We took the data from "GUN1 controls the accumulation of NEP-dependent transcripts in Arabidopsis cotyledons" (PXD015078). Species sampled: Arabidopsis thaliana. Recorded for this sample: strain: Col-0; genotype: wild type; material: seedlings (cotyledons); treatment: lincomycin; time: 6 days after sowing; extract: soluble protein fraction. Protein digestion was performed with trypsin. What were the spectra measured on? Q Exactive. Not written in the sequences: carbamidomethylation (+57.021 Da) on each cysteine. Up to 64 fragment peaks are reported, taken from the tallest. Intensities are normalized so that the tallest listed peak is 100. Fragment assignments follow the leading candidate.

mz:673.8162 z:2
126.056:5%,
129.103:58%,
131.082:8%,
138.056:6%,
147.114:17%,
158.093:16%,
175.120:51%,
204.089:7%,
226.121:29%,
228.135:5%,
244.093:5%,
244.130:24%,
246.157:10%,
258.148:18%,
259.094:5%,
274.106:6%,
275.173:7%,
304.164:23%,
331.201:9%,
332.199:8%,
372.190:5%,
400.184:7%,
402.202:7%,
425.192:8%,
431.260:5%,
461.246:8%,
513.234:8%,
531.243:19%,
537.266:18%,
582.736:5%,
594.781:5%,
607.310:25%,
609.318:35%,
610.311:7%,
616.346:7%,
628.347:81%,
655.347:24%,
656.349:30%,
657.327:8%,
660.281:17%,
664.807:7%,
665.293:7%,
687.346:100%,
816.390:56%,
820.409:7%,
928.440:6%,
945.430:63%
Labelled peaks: {"a2": 131.082, "y1-NH3": 158.093, "y1": 175.120, "int(DK)": 244.130, "y2": 246.157, "int(KE)": 258.148, "int(EE)": 259.094, "b3": 274.106, "y7-NH3 2+": 400.184, "b4": 402.202, "y4": 461.246, "b5-H2O": 513.234, "b5": 531.243, "y9 2+": 537.266, "y10 2+": 594.781, "b6": 660.281, "precursor-H2O 2+": 664.807, "y6": 687.346, "y7": 816.390, "y8": 945.430}
Possible peptides:
1. SADKEEPESQAR - very high
Chemical formula: C53H87N17O24; Calculated monoisotopic mass: 1345.6110 Da; Precursor mass error: +5.1 ppm; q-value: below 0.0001; Source protein: Probable disease resistance protein At5g45510 (At5g45510, Q8VZC7); Protein's organism: Arabidopsis thaliana; Measured neutral mass: 1345.618 Da; Residues the ladder does not order: S1-A2, P7-E8, S9-Q10